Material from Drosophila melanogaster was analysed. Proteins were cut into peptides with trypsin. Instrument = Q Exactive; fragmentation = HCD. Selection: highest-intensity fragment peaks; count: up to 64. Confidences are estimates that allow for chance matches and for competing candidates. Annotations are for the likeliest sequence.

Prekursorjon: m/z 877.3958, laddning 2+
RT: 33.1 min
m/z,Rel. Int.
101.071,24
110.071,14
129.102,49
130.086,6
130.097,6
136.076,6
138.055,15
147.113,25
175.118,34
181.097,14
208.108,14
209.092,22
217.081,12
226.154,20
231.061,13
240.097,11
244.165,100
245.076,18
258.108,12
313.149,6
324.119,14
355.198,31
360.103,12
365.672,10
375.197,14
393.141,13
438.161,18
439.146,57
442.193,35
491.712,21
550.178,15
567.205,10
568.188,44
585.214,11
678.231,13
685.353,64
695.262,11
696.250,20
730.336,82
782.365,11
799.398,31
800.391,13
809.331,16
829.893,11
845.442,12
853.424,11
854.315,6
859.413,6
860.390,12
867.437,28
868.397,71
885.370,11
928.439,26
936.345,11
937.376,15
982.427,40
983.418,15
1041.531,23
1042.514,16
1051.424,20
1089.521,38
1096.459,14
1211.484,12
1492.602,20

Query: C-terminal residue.
K = lysine.

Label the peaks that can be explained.
* 147.113 = y1 +K
* 244.165 = y2 +P
* 685.353 = y6
* 799.398 = y7 +N
* 928.439 = y8 +E
* 1041.531 = y9 +L
* 585.214 = b5
* 129.102 = y1-H2O
* 130.086 = y1-NH3
* 226.154 = y2-H2O
* 355.198 = y3-H2O
* 782.365 = y7-NH3
* 208.108 = b2-H2O
* 209.092 = b2-NH3
* 324.119 = b3-NH3
* 438.161 = b4-H2O
* 439.146 = b4-NH3
* 567.205 = b5-H2O
* 568.188 = b5-NH3
* 695.262 = b6-H2O
* 696.250 = b6-NH3
* 809.331 = b7-NH3
* 937.376 = b8-H2O
* 1051.424 = b9-H2O
* 1492.602 = b13-H2O
* 101.071 = a1
* 313.149 = a3
* 868.397 = parent-H2O²⁺
* 217.081 = int(DE-CO)
* 231.061 = int(DD)
* 240.097 = int(EQ-H2O)
* 245.076 = int(DE)
* 258.108 = int(EQ)
* 360.103 = int(DDE)
* 442.193 = int(PSQE)

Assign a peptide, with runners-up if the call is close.
1. QPDDEQLENPSQEPK - 99%